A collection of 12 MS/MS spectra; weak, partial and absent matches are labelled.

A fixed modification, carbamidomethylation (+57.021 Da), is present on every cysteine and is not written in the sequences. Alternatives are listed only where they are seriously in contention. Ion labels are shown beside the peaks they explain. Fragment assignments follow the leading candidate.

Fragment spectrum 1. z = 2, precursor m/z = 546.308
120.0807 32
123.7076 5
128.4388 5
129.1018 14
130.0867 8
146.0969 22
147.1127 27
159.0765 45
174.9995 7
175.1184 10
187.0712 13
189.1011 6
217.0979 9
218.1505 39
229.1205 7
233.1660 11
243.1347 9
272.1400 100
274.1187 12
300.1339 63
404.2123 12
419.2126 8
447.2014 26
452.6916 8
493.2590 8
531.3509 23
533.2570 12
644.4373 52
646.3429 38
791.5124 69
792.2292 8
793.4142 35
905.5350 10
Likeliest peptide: none found

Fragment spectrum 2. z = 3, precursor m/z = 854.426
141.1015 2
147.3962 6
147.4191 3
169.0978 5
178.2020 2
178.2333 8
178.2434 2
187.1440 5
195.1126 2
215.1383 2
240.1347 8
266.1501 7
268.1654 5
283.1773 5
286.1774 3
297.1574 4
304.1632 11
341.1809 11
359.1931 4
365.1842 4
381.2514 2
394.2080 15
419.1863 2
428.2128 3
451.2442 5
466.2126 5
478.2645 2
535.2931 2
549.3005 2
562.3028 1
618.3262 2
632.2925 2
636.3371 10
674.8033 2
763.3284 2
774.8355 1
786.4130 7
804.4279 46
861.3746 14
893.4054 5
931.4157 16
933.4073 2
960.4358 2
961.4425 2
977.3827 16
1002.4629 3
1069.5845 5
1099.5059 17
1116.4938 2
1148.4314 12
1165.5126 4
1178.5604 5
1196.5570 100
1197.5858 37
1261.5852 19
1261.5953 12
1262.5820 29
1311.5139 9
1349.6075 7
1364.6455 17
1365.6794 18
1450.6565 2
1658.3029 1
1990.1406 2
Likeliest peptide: none found

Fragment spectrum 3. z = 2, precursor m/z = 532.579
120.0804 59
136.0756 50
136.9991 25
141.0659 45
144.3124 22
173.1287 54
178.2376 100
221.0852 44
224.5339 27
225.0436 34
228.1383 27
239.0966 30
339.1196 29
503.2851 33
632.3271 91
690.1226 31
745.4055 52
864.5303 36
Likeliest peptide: no peptide assigned

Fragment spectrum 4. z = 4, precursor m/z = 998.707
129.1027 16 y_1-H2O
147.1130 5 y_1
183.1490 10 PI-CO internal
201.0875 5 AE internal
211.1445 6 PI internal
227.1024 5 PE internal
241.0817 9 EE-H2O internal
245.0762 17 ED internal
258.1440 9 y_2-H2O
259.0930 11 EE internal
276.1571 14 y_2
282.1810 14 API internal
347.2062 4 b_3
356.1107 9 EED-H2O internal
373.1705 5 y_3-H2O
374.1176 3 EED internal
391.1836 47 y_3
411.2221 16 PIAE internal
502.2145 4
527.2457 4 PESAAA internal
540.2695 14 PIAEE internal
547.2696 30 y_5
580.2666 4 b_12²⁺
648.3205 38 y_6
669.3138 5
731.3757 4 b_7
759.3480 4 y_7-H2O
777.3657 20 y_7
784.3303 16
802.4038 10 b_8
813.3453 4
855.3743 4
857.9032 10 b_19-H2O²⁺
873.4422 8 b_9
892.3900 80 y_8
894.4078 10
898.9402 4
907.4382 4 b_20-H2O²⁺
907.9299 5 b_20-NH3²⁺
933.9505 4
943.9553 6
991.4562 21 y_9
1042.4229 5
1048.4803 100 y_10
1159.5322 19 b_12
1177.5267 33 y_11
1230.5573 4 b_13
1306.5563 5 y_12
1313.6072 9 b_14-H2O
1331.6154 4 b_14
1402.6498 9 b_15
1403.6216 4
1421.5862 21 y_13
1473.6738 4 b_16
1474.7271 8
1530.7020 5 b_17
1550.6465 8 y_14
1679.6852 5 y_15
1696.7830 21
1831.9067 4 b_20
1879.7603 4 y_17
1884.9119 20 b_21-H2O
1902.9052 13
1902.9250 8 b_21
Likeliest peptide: FKAPESAAAGNDATAAGTTVAPIAEEEDEEGVDETGVDEK [very strong, 99%]
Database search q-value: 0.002

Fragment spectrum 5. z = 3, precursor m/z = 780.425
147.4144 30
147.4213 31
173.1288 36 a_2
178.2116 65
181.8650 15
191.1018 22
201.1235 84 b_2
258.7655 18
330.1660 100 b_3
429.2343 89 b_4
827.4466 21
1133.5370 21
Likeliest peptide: LSEVPAAFIIQM[+15.9949]PRFGKQYK [weak, 60%]; none of these [weak, 40%]

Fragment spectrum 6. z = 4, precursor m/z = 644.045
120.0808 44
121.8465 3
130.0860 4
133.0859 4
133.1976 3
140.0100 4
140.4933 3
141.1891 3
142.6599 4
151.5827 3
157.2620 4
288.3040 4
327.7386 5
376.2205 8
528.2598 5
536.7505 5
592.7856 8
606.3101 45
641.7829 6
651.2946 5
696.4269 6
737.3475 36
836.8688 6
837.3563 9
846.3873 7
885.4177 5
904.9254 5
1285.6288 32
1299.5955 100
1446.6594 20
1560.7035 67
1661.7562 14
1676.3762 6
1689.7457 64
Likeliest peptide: no reliable match

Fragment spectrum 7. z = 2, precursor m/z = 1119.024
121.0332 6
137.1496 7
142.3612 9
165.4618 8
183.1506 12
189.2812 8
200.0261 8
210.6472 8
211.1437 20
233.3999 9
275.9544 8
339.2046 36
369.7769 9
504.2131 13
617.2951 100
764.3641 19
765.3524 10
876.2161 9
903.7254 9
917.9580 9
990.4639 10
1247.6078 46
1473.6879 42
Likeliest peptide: unidentified

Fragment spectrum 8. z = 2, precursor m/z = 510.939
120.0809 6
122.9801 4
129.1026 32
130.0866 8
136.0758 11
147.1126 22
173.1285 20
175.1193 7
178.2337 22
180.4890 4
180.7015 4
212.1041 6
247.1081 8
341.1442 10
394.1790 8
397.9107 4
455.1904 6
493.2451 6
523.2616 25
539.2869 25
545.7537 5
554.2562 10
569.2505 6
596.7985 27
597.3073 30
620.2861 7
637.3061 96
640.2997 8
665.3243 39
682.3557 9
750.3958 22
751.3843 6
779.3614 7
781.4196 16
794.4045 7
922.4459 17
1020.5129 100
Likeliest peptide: unassigned

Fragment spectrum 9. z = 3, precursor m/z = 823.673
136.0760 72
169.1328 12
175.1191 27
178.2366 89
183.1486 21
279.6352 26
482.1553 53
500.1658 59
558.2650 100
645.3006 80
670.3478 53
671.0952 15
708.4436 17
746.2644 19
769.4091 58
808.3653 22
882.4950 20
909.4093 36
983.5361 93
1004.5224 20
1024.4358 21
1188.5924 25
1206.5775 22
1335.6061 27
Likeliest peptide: none found

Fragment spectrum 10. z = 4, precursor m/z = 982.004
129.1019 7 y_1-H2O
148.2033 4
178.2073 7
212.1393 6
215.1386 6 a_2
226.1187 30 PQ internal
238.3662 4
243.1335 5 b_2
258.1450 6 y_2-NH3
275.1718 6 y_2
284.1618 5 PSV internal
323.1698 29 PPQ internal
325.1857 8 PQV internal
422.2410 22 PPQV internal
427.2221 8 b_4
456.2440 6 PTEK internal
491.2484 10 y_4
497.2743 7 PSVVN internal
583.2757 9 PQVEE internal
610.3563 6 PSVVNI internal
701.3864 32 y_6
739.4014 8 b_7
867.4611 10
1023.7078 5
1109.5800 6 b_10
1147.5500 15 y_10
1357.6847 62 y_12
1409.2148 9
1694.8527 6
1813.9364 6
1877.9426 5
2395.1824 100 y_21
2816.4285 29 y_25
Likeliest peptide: IEPSVVNIQEPPQVPQVEEPTEKPISETEPITDQK [strong, 90%]
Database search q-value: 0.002

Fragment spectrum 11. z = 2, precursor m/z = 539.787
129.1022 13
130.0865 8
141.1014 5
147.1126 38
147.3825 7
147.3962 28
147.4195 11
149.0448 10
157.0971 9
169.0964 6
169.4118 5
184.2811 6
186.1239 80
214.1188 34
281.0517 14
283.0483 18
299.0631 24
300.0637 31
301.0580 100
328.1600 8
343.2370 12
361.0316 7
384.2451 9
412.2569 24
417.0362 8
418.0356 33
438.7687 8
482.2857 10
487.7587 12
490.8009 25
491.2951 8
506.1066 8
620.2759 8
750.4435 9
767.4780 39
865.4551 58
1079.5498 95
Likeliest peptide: none found

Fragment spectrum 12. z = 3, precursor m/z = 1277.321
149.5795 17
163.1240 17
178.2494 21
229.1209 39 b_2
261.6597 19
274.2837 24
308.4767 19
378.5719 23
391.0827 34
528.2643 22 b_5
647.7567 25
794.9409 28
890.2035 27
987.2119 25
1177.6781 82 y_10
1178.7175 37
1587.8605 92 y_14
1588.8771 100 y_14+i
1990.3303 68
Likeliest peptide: DLLDALNSGQVGGAALDVFEQEPPTDPVTLEIIQHK [weak, 60%]; none of these [weak, 40%]

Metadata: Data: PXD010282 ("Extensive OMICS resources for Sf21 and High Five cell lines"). The study's record names Spodoptera frugiperda and Trichoplusia ni. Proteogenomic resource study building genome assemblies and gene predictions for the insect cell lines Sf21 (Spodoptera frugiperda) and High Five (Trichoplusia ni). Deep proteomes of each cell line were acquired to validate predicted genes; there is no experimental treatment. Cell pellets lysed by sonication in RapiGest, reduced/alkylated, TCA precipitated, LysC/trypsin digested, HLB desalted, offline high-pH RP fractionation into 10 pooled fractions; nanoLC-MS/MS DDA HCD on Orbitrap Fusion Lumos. Digestion was done with trypsin. Multiply charged fragments may be listed at their singly charged m/z, since the data were charge-deconvoluted.